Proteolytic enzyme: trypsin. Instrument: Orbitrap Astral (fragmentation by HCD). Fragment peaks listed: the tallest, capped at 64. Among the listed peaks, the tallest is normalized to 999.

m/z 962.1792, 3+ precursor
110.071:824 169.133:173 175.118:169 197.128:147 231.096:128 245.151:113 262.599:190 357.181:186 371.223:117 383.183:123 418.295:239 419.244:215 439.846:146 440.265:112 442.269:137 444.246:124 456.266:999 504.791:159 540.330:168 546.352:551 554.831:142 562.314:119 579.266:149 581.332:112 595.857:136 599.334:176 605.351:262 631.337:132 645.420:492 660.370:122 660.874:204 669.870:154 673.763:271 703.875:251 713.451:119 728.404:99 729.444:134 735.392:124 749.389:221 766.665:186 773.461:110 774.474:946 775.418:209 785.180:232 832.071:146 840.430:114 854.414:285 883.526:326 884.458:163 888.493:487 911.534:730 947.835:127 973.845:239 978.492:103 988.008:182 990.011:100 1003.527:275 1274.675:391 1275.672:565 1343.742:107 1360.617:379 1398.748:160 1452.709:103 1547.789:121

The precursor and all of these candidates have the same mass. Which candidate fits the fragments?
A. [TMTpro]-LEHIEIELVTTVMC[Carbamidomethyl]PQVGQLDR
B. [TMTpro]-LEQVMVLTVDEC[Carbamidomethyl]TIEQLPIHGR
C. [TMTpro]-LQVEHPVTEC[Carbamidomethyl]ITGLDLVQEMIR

C = [TMTpro]-LQVEHPVTEC[Carbamidomethyl]ITGLDLVQEMIR. Matched b and y ions stand at 2 for A, 4 for B and 15 for C.

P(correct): 0.99
Identified fragments: 110.071 is immonium H, 169.133 is internal-PV-CO, 175.118 is y1, 197.128 is internal-PV, 231.096 is internal-TE, 418.295 is b1, 419.244 is y3, 456.266 is b5++, 504.791 is b6++, 546.352 is b2, 645.420 is b3, 660.370 is b9-H2O++, 749.389 is b10++, 774.474 is b4, 775.418 is y6, 883.526 is a5, 888.493 is y7, 911.534 is b5, 978.492 is y17-H2O++, 990.011 is b15-H2O++, 1003.527 is y8, 1274.675 is y11, 1275.672 is y11 isotope, 1547.789 is y13